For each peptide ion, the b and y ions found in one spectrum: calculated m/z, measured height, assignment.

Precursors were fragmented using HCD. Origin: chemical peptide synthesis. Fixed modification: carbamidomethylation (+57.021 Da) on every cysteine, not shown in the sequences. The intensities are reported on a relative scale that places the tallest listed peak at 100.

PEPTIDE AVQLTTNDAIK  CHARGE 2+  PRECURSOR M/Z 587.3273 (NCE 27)
147.113 15 y1
171.113 46 b2
260.197 5 y2
299.171 89 b3
331.179 1 y6(2+)
331.234 7 y3
381.703 14 y7(2+)
412.255 13 b4
438.245 1 y8(2+)
446.261 6 y4
502.275 27 y9(2+)
513.303 6 b5
551.809 3 y10(2+)
560.304 17 y5
614.351 1 b6
661.352 43 y6
762.399 100 y7
843.421 1 b8
875.483 80 y8
914.458 1 b9
1003.542 30 y9
1027.542 1 b10
1102.610 1 y10

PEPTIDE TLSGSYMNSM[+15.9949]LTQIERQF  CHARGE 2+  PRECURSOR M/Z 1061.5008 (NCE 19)
215.139 10 b2
294.145 17 y2
446.225 11 b5
450.246 40 y3
579.289 81 y4
692.373 58 y5
820.431 47 y6
882.408 15 y14(2+)
910.919 37 y15(2+)
914.932 22 b16(2+)
921.479 37 y7
954.435 100 y16(2+)
978.961 52 b17(2+)
1034.563 19 y8
1088.439 11 b10
1181.598 20 y9
1201.523 20 b11
1268.630 29 y10
1382.673 46 y11
1430.629 10 b13
1513.714 30 y12
1543.713 24 b14
1676.777 13 y13
1907.863 9 y16

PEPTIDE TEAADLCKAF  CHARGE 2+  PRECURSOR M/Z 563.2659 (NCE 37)
166.086 19 y1
231.098 100 b2
237.123 4 y2
302.135 27 b3
319.670 1 y5(2+)
365.218 26 y3
373.172 2 b4
488.199 4 b5
525.249 16 y4
601.283 1 b6
638.333 6 y5
753.360 6 y6
824.397 5 y7
895.434 7 y8
960.445 1 b9

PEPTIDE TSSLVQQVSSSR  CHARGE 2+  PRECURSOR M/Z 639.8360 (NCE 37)
175.119 41 y1
189.087 19 b2
262.151 8 y2
276.119 11 b3
349.183 10 y3
389.203 9 b4
436.215 32 y4
535.283 28 y5
663.342 40 y6
791.401 100 y7
890.469 53 y8
1003.553 12 y9
1090.585 20 y10

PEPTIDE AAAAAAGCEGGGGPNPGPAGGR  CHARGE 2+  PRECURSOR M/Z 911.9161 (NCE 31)
143.081 11 b2
175.119 6 y1
214.119 43 b3
232.140 7 y2
285.156 52 b4
289.162 22 y3
356.193 52 b5
360.199 3 y4
427.230 16 b6
457.252 29 y5
484.251 6 b7
497.247 1 y12(2+)
514.273 11 y6
525.757 1 y13(2+)
590.279 1 y14(2+)
611.326 100 y7
644.282 4 b8
670.294 1 y15(2+)
698.805 2 y16(2+)
725.369 3 y8
734.323 2 y17(2+)
769.842 1 y18(2+)
773.325 3 b9
805.360 1 y19(2+)
822.422 14 y9
830.346 2 b10
876.398 1 y21(2+)
879.443 12 y10
887.368 2 b11
936.465 9 y11
944.389 2 b12
993.486 10 y12
1001.411 3 b13
1050.508 27 y13
1179.550 14 y14
1212.506 4 b15
1339.581 11 y15
1366.580 1 b17
1396.602 33 y16
1467.639 19 y17
1538.677 8 y18
1609.714 1 y19

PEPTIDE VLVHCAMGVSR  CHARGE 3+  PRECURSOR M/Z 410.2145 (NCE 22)
175.119 8 y1
213.160 18 b2
262.151 14 y2
340.681 6 b6(2+)
418.241 63 y4
459.208 40 y8(2+)
508.742 100 y9(2+)
549.281 10 y5
565.284 69 y10(2+)
620.318 9 y6
680.355 19 b6
780.349 25 y7

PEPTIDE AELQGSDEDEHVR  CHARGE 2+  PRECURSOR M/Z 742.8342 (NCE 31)
175.119 9 y1
201.087 45 b2
274.187 6 y2
314.171 12 b3
392.683 1 y6(2+)
411.246 10 y3
442.230 2 b4
450.196 2 y7(2+)
493.712 2 y8(2+)
522.223 3 y9(2+)
540.289 16 y4
586.252 5 y10(2+)
642.794 12 y11(2+)
655.316 10 y5
707.316 2 y12(2+)
784.358 14 y6
899.385 14 y7
986.417 19 y8
1043.439 100 y9
1171.497 18 y10
1211.481 1 b11
1284.582 10 y11

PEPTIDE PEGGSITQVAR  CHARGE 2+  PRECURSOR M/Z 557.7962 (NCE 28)
175.119 11 y1
227.103 62 b2
246.156 8 y2
284.124 12 b3
341.146 9 b4
345.224 4 y3
428.178 5 b5
473.283 6 y4
509.270 3 y10(2+)
541.262 5 b6
574.331 27 y5
642.309 1 b7
687.415 9 y6
774.447 9 y7
831.468 10 y8
888.490 100 y9
940.473 2 b10
1017.532 36 y10

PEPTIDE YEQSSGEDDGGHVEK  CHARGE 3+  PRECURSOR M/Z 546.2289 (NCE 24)
147.113 5 y1
276.155 5 y2
293.113 61 b2
313.666 9 y6(2+)
371.180 7 y7(2+)
375.224 4 y3
421.172 16 b3
428.693 8 y8(2+)
508.204 5 b4
521.725 18 y10(2+)
565.241 25 y11(2+)
569.304 3 y5
608.757 66 y12(2+)
626.326 9 y6
672.787 100 y13(2+)
737.308 25 y14(2+)
741.353 9 y7
745.787 4 b14(2+)
856.380 11 y8
1042.444 6 y10

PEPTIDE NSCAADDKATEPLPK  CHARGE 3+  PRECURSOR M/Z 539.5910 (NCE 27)
147.113 2 y1
202.082 27 b2
227.655 1 y4(2+)
244.166 33 y2
362.113 7 b3
433.150 2 b4
442.266 6 y8(2+)
454.302 19 y4
499.779 31 y9(2+)
504.187 1 b5
557.293 13 y10(2+)
583.345 4 y5
592.812 40 y11(2+)
619.214 3 b6
628.330 79 y12(2+)
630.762 1 b12(2+)
684.393 12 y6
687.304 1 b13(2+)
708.345 100 y13(2+)
751.861 47 y14(2+)
755.430 16 y7
883.525 1 y8
998.552 1 y9
1113.579 1 y10
1184.616 1 y11

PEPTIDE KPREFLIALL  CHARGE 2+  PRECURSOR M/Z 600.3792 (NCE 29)
132.102 8 y1
245.186 24 y2
316.223 3 y3
386.229 6 b6(2+)
442.771 22 b7(2+)
478.290 100 b8(2+)
511.299 1 b4
534.832 75 b9(2+)
658.367 2 b5
771.451 11 b6
884.535 27 b7
955.572 71 b8
1068.656 12 b9
1071.656 4 y9